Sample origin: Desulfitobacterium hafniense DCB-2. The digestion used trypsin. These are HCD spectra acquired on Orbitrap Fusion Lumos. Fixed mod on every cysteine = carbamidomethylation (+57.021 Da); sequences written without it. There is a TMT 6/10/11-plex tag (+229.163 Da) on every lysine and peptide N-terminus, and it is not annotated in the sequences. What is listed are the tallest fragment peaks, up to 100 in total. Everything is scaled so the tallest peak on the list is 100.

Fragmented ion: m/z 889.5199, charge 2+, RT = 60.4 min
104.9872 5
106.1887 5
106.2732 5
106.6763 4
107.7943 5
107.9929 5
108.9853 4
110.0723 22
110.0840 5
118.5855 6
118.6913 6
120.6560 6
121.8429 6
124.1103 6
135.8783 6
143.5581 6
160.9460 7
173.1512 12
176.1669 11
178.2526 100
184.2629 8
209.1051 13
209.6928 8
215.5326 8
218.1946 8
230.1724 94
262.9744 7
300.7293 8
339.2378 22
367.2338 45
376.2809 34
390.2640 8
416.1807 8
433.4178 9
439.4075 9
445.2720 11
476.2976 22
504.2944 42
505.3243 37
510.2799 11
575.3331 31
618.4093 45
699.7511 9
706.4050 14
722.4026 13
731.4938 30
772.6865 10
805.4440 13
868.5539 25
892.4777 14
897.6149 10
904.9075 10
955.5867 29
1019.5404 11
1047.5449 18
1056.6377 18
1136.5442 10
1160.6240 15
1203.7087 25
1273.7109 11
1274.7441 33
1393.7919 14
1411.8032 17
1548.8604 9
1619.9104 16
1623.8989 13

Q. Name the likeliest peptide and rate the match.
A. HHAFTSHILEK - secure

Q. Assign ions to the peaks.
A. 230.17 cleaved tag; 618.41 y3; 367.23 b1; 504.29 b2; 505.32 y2; 376.28 y1; 1274.74 y9; 575.33 b3; 731.49 y4; 955.59 y6; 1203.71 y8; 868.55 y5; 110.07 imm(H); 476.30 a2; 339.24 a1; 1047.54 b7; 1056.64 y7; 1411.80 y10; 1160.62 b8; 892.48 b6-18; 1393.79 y10-18; 706.41 y10(2+); 209.11 internal-HA; 805.44 b5-18; 722.40 b4; 1273.71 b9

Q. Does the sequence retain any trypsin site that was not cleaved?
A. There are none.